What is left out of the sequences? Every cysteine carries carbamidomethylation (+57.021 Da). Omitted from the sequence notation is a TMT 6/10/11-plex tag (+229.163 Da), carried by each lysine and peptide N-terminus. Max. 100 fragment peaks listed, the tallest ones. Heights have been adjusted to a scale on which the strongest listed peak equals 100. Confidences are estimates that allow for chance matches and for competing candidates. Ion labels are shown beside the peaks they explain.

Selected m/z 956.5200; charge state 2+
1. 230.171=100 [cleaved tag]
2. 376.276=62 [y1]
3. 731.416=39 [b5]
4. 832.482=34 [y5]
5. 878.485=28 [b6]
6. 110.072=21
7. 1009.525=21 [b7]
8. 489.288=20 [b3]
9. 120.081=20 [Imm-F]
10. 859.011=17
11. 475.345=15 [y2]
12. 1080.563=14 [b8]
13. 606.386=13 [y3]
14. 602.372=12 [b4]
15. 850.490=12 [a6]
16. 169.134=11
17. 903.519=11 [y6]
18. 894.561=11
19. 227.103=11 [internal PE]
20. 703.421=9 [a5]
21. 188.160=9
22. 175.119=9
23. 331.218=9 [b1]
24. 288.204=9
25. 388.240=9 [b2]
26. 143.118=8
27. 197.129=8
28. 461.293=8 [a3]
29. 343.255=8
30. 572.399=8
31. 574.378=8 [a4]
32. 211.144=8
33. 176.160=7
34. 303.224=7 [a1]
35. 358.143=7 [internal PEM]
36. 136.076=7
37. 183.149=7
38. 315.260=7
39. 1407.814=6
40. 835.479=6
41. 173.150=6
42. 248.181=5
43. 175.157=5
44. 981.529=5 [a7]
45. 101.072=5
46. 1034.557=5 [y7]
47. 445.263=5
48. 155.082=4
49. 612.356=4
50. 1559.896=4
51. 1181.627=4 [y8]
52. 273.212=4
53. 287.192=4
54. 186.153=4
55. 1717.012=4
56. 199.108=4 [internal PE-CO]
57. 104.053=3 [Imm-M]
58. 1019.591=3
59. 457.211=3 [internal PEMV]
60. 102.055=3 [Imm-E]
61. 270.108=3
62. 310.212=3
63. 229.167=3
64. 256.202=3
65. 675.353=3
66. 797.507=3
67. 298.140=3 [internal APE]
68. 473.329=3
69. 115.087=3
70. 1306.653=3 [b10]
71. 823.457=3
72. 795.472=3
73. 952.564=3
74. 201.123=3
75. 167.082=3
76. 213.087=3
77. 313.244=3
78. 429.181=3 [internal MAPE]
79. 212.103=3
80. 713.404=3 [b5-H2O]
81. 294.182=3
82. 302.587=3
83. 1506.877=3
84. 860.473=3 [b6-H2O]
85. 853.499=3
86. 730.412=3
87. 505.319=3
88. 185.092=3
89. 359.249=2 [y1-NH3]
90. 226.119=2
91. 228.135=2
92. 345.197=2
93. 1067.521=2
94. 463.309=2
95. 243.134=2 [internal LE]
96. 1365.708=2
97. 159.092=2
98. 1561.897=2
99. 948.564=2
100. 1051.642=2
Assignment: TGTLEFMAPEMVK (near certain)
Mods: only the fixed ones
Formula: C80[13C]8H144N16[15N]2O24S2
Calculated mass: 1911.0251 Da
Precursor mass error: +0.2 ppm
Intensity explained: 62%
Bonds covered: 11 of 12
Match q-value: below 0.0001
Order not fixed by the main ion series: P9-E10

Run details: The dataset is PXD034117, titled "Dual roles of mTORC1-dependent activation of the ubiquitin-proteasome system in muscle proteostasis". Sample origin: Mus musculus. Experimental condition: material: skeletal muscle. Protease: trypsin. Instrument of acquisition: Q Exactive HF.